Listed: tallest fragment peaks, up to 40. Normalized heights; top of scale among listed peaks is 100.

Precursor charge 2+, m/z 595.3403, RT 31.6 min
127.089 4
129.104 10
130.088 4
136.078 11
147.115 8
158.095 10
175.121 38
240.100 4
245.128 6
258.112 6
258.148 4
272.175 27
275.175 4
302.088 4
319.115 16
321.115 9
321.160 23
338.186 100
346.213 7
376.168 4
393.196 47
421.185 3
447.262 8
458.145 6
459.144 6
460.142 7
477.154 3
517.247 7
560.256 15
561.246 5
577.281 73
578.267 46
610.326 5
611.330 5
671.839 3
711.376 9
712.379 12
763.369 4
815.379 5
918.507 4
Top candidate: KIVYTPTDPR - 0.60
Fragment annotation:
127.089 4 n/a
129.104 10 n/a
130.088 4 n/a
136.078 11 immonium Y
147.115 8 n/a
158.095 10 y1-NH3
175.121 38 y1
240.100 4 n/a
245.128 6 n/a
258.112 6 n/a
258.148 4 n/a
272.175 27 y2
275.175 4 n/a
302.088 4 n/a
319.115 16 n/a
321.115 9 n/a
321.160 23 n/a
338.186 100 n/a
346.213 7 n/a
376.168 4 n/a
393.196 47 n/a
421.185 3 n/a
447.262 8 n/a
458.145 6 n/a
459.144 6 n/a
460.142 7 n/a
477.154 3 n/a
517.247 7 n/a
560.256 15 n/a
561.246 5 n/a
577.281 73 n/a
578.267 46 n/a
610.326 5 n/a
611.330 5 n/a
671.839 3 n/a
711.376 9 n/a
712.379 12 n/a
763.369 4 n/a
815.379 5 n/a
918.507 4 b8

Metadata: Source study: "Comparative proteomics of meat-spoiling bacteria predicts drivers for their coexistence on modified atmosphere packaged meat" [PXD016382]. Enzyme used for proteolysis: trypsin. Instrument used: Q Exactive HF-X. Fragmentation used: HCD.